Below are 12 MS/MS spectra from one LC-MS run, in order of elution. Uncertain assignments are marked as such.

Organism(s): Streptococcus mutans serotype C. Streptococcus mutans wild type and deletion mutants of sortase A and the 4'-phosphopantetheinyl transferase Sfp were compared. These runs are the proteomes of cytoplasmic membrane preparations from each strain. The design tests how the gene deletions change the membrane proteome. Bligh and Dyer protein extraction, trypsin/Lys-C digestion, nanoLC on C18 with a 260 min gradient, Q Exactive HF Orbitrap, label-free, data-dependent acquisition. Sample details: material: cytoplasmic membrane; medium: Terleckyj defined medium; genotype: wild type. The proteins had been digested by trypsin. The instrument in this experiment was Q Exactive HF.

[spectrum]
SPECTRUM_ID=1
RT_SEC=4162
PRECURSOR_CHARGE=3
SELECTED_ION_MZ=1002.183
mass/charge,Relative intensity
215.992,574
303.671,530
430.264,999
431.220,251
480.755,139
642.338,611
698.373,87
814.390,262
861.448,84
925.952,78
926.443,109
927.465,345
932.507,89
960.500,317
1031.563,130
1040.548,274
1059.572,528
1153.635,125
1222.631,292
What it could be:
1) RLQHYYVVYGSQNNQLIIGDPDPSVK isolated at M+1 (medium)
Peak assignments:
- 430.26: y4
- 642.34: y6
- 1059.57: b8
- 927.47: y9
- 960.50: b7
- 1222.63: b9
- 1040.55: y10
- 814.39: y8
- 431.22: b6++
- 480.76: b7++
- 1153.64: y11
- 932.51: a7
- 698.37: b5
- 861.45: b6
- 925.95: b15++

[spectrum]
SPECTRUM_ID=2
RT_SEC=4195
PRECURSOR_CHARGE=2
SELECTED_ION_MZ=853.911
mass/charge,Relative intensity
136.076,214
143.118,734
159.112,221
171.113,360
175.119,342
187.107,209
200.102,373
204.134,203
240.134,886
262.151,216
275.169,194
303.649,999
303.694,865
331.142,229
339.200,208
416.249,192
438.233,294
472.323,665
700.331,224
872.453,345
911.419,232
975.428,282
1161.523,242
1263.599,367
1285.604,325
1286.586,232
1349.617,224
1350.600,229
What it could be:
1) GISVTSSVM(ox)QFDYAGK isolated at M+1 (high)
Protein: Peptide chain release factor 3 (prfC, Q8DV91)
Peak assignments:
- 240.13: b3-H2O
- 143.12: a2
- 171.11: b2
- 1285.60: y12-CH4SO
- 438.23: y4
- 975.43: y8
- 1161.52: y10
- 911.42: y8-CH4SO
- 1349.62: y12
- 700.33: y6
- 136.08: imm Y
- 187.11: y2-NH3
- 339.20: b4-H2O
- 204.13: y2
- 275.17: y3

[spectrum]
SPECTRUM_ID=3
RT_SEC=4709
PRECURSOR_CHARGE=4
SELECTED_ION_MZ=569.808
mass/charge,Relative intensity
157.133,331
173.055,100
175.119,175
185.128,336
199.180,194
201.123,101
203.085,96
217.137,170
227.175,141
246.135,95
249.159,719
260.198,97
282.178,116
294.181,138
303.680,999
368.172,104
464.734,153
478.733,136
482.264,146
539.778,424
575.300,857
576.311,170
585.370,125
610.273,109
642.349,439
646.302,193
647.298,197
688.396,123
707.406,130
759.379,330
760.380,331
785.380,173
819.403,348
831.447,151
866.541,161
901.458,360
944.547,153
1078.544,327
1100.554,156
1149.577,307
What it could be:
1) ASKTEEIAALLAN(deam)GAQADKVFK (fairly high)
Protein: CppA family protein (IGS65_005875, A0AAX1K0A5)
Peak assignments:
- 575.30: y11++
- 539.78: y10++
- 901.46: b9
- 759.38: b7
- 1078.54: y10
- 1149.58: y11
- 646.30: b6
- 482.26: y9++
- 294.18: y2
- 707.41: y6

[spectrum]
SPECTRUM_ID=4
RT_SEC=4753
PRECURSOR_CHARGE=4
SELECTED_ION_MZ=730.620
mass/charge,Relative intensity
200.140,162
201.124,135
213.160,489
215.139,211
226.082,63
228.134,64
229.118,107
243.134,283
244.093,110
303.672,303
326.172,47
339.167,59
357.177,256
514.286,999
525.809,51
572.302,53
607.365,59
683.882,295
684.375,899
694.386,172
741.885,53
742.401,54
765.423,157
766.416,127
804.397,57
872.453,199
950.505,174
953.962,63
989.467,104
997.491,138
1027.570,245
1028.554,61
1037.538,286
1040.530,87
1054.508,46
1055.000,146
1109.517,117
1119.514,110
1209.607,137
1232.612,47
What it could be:
1) LVIENLEDSYNFDPKN(deam)PTLRGEQAR (fairly high)
Protein: Aldehyde-alcohol dehydrogenase (adhE, A0AAX1K2M4)
Peak assignments:
- 514.29: y9++
- 684.38: y12++
- 213.16: b2
- 243.13: int. IE
- 357.18: int. IEN
- 1027.57: y9
- 215.14: int. TL
- 872.45: y15++
- 200.14: int. NL-CO
- 1055.00: y18++
- 997.49: y17++
- 1119.51: y19++
- 244.09: int. EN
- 228.13: int. NL
- 953.96: y16++
- 226.08: int. EN-H2O
- 339.17: int. IEN-H2O
- 741.89: y13++

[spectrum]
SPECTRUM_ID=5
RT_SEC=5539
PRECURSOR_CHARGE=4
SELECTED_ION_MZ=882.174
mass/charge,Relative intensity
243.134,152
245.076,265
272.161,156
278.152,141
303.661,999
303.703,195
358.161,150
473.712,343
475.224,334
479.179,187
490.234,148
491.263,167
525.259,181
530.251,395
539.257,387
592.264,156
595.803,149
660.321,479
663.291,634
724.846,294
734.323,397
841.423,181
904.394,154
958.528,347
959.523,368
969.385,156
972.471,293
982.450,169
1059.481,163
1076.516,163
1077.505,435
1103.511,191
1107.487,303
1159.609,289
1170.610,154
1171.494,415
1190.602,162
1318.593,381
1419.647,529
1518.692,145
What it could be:
1) TQSHHANTSLLEELTENTVTGGTMMVNHC(cam)LAK isolated at M+1 (fairly high)
Peak assignments:
- 1419.65: y13
- 660.32: b12++
- 1077.51: b10
- 530.25: b10-H2O++
- 539.26: b10++
- 1318.59: y12
- 473.71: b9-H2O++
- 724.85: b13++
- 972.47: y8
- 1103.51: y9
- 841.42: y7
- 982.45: y18++
- 491.26: y4
- 1059.48: b10-H2O
- 1190.60: b11
- 243.13: int. LE
- 595.80: b11++

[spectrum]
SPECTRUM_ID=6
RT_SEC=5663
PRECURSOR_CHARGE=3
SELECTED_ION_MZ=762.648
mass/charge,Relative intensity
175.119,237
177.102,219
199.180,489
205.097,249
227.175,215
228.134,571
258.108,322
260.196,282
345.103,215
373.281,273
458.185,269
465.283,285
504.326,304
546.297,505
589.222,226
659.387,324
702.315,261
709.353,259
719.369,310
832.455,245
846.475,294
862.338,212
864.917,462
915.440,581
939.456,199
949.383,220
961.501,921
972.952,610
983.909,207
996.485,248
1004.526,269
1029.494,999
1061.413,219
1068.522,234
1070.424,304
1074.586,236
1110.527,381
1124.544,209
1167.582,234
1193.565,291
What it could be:
1) FGDGSVASFESGPWDYEAAQK with a calcium ion in place of two protons (+37.947 Da); the site is not settled (low)
Peak assignments:
- 546.30: y5
- 709.35: y6
- 205.10: b2
- 1061.41: y20-NH3++
- 177.10: a2
- 862.34: y7
- 983.91: y18++

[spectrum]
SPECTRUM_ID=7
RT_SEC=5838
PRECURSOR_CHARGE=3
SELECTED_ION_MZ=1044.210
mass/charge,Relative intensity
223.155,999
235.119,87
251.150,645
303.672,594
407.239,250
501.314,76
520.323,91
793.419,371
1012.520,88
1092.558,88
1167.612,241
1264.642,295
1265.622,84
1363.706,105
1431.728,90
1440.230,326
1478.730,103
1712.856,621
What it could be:
1) HIGVISFNLEGLHPHDVATALDYEGVAVR isolated at M+1 (fairly high)
Protein: Cysteine desulfurase (IGS65_006575, A0AAX1K0X7)
Peak assignments:
- 223.16: a2
- 251.15: b2
- 1712.86: y16
- 793.42: y7
- 1440.23: y27++
- 1264.64: y12
- 407.24: b4
- 1167.61: b11
- 1363.71: y13
- 1478.73: y14
- 520.32: b5
- 1431.73: y27-NH3++
- 1092.56: y10
- 235.12: int. HP
- 501.31: y5

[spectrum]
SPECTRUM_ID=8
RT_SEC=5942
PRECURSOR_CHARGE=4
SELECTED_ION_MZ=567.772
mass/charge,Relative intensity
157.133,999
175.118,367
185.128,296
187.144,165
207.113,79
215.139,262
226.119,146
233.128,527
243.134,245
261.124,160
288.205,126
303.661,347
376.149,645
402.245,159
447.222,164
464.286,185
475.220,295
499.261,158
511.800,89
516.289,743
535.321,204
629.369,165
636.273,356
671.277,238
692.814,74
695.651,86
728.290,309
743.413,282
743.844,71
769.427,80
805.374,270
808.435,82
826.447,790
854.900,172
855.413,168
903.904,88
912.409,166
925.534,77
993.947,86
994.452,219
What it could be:
1) AIPYDVPQIGFGNDNINNLR with a calcium ion in place of two protons (+37.947 Da) (unlocalised) (fairly high)
Protein: Alpha-1,4 glucan phosphorylase (IGS65_001035, A0AAX1K3M9)
Peak assignments:
- 157.13: a2
- 516.29: y4
- 376.15: int. PYD
- 233.13: int. PY-CO
- 175.12: y1
- 636.27: y11++
- 185.13: b2
- 475.22: int. PYDV
- 743.41: y6
- 805.37: y14++
- 854.90: y15++
- 912.41: y16++
- 629.37: y5
- 261.12: int. PY
- 402.25: y3
- 499.26: y4-NH3
- 226.12: int. PQ
- 288.21: y2
- 903.90: y16-NH3++
- 993.95: y17++
- 692.81: y12++

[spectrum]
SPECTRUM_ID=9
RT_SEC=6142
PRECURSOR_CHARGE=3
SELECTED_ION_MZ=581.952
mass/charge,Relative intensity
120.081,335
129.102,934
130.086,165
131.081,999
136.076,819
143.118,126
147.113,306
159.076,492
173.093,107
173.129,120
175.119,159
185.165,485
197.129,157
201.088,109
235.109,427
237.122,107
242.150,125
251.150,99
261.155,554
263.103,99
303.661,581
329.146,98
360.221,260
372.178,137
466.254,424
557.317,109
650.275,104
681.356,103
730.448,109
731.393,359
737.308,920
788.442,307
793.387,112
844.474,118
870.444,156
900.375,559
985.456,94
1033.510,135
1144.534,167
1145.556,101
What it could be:
1) SAAEQIDYIEELVNK plus a sodium ion in place of a proton (+21.982 Da), site not determined (fairly high)
Protein: Enolase (eno, Q8DTS9)
Peak assignments:
- 131.08: y2++
- 129.10: y1-H2O
- 737.31: b7
- 136.08: imm Y
- 900.38: b8
- 261.16: y2
- 159.08: b2
- 731.39: y6
- 147.11: y1
- 360.22: y3
- 1144.53: y9
- 130.09: y1-NH3
- 372.18: int. IEE
- 242.15: int. QI
- 844.47: y7
- 793.39: y13++
- 201.09: int. AE
- 173.09: int. AE-CO
- 329.15: int. AEQ

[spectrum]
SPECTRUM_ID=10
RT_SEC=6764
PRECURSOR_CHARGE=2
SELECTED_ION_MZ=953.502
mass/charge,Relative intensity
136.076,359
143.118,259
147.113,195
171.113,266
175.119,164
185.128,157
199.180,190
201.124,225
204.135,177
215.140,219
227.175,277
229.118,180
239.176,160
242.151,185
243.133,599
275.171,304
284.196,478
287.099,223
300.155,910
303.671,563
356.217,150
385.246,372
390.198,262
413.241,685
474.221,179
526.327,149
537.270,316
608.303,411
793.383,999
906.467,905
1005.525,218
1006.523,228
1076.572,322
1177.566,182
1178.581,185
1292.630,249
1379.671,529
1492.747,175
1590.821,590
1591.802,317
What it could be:
1) GIIELSTDAVIGQAFDAGK isolated at M+1 (high)
Protein: DUF4479 and tRNA-binding domain-containing protein (IGS65_008790, A0AAX1K243)
Peak assignments:
- 793.38: y8
- 906.47: y9
- 413.24: b4
- 243.13: int. IE
- 1379.67: y14
- 284.20: b3
- 608.30: y6
- 385.25: a4
- 1076.57: y11
- 537.27: y5
- 275.17: y3
- 227.18: int. II
- 171.11: b2
- 390.20: y4
- 143.12: a2
- 1292.63: y13
- 1006.52: y10 isotope
- 201.12: int. LS
- 215.14: int. IE-CO
- 1005.53: y10
- 147.11: y1
- 199.18: int. II-CO
- 204.14: y2
- 1492.75: y15
- 356.22: int. IIE
- 526.33: b5

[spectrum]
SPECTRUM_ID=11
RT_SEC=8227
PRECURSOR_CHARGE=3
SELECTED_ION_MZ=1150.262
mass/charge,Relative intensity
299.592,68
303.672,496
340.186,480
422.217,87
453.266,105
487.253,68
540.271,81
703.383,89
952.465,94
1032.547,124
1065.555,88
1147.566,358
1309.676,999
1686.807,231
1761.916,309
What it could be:
1) GIHNPLASEIDPELAEPELLPFLELSNSQFK isolated at M+1 (fairly high)
Protein: tRNA epoxyqueuosine(34) reductase QueG (queG, A0AAX1K3K0)
Peak assignments:
- 1309.68: y11
- 340.19: int. PEL
- 1147.57: b11
- 1761.92: y15
- 1686.81: b16
- 1032.55: b10
- 453.27: int. PELL
- 952.47: y8
- 703.38: b7
- 1065.56: y9
- 422.22: b4
- 487.25: int. PFLE

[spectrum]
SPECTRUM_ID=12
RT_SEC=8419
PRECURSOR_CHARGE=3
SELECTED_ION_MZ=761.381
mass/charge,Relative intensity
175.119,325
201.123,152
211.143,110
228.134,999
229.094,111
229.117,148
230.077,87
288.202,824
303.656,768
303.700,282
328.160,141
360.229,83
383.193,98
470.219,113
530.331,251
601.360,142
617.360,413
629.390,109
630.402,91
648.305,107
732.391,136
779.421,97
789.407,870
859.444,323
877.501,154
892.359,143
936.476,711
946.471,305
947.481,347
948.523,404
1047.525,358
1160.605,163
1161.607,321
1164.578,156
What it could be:
1) ALGFSGDDEIIDIFGDSE(me)LVR (low)
Peak assignments:
- 789.41: y7
- 936.48: y8
- 617.36: y5
- 175.12: y1
- 530.33: y4
- 1164.58: y10
- 892.36: b9
- 732.39: y6
- 648.31: b7